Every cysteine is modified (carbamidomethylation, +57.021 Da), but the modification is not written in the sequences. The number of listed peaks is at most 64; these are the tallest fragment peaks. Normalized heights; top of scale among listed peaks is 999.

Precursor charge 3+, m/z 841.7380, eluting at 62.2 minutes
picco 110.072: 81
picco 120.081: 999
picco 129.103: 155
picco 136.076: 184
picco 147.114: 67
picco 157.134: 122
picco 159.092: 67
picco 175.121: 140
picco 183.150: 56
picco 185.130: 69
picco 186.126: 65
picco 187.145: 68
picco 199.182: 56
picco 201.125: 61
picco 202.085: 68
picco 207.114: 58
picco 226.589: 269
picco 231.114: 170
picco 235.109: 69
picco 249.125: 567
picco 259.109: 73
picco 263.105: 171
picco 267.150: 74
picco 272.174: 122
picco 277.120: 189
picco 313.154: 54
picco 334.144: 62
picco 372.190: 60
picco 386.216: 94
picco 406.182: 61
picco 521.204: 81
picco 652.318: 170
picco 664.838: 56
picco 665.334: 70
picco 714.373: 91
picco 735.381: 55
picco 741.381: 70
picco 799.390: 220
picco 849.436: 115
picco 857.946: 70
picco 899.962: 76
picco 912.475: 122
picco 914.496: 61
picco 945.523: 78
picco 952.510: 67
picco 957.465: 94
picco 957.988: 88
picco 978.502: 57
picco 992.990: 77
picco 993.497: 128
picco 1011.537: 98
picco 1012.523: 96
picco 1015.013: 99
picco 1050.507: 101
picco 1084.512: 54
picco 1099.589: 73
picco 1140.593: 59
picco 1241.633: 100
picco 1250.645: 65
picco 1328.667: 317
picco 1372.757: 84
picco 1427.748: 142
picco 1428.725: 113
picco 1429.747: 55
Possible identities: {"EFFDADTGNVVSTEVIFHENPR": "very strong, 99%"}
Modifications: none | Formula: C112H163N29O38 | Matched intensity: 63% | Measured neutral mass: 2522.192 Da
Peak assignments: imm H at 110.072; imm F at 120.081; y1+ at 175.121; internal-FD-CO at 235.109; a2+ at 249.125; b2-H2O+ at 259.109; internal-FD at 263.105; y2+ at 272.174; b2+ at 277.120; internal-FDA at 334.144; internal-TGNV at 372.190; y3+ at 386.216; b3-H2O+ at 406.182; b4-H2O+ at 521.204; y5+ at 652.318; y11++ at 664.838; y11++ M+1 at 665.334; y12++ at 714.373; y6+ at 799.390; y15++ at 849.436; y16++ at 899.962; y7+ at 912.475; y17++ at 957.465; y18++ at 992.990; y18++ M+1 at 993.497; y8+ at 1011.537; y19++ at 1050.507; y9+ at 1140.593; y10+ at 1241.633; y11+ at 1328.667; y12+ at 1427.748

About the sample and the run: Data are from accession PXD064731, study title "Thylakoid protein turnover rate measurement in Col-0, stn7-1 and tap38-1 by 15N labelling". The sample derives from Arabidopsis thaliana. The proteins had been digested by trypsin. Instrument: Orbitrap Exploris 240, HCD.